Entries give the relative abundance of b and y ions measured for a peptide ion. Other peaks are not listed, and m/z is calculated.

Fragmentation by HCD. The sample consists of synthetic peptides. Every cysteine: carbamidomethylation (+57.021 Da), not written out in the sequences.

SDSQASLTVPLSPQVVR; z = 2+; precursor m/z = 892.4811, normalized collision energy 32
-----
175.119(153) "y1"
203.066(50) "b2"
274.187(19) "y2"
418.157(36) "b4"
489.194(82) "b5"
576.226(25) "b6"
598.367(85) "y5"
685.399(30) "y6"
689.310(18) "b7"
895.536(999) "y8"
994.604(191) "y9"
1095.652(284) "y10"
1208.736(98) "y11"
1295.768(118) "y12"
1366.805(64) "y13"
1411.706(39) "b14"
-----

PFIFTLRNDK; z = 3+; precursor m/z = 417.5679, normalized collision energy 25
-----
147.113(114) "y1"
245.128(246) "b2"
358.213(63) "b3"
447.246(410) "y7²⁺"
503.788(744) "y8²⁺"
505.281(46) "b4"
552.795(72) "b9²⁺"
577.322(999) "y9²⁺"
645.368(49) "y5"
746.416(174) "y6"
893.484(286) "y7"
-----

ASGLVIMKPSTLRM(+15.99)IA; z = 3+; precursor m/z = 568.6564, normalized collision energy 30
-----
159.076(250) "b2"
203.139(12) "y2"
216.098(161) "b3"
329.182(264) "b4"
428.250(109) "b5"
452.750(177) "y8²⁺"
506.276(39) "y4"
516.797(260) "y9²⁺"
582.317(246) "y10²⁺"
619.360(29) "y5"
638.859(557) "y11²⁺"
672.375(32) "b7"
688.394(850) "y12²⁺"
720.407(42) "y6"
744.936(73) "y13²⁺"
751.415(23) "b14²⁺"
773.446(448) "y14²⁺"
807.439(63) "y7"
807.957(28) "b15²⁺"
816.962(210) "y15²⁺"
904.492(999) "y8"
1032.587(114) "y9"
1163.628(85) "y10"
1276.712(15) "y11"
-----

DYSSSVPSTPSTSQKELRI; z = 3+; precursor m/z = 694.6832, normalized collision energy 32
-----
132.102(2) "y1"
279.098(184) "b2"
288.203(20) "y2"
366.130(88) "b3"
401.287(58) "y3"
453.162(9) "b4"
487.785(10) "y8²⁺"
530.330(29) "y4"
531.301(12) "y9²⁺"
540.194(14) "b5"
579.828(279) "y10²⁺"
630.351(138) "y11²⁺"
639.262(13) "b6"
658.425(19) "y5"
673.867(60) "y12²⁺"
722.394(999) "y13²⁺"
771.928(73) "y14²⁺"
786.483(12) "y6"
815.444(29) "y15²⁺"
858.960(29) "y16²⁺"
873.515(32) "y7"
902.476(59) "y17²⁺"
974.563(20) "y8"
1061.595(24) "y9"
1158.648(201) "y10"
1259.695(14) "y11"
1346.727(19) "y12"
1443.780(25) "y13"
-----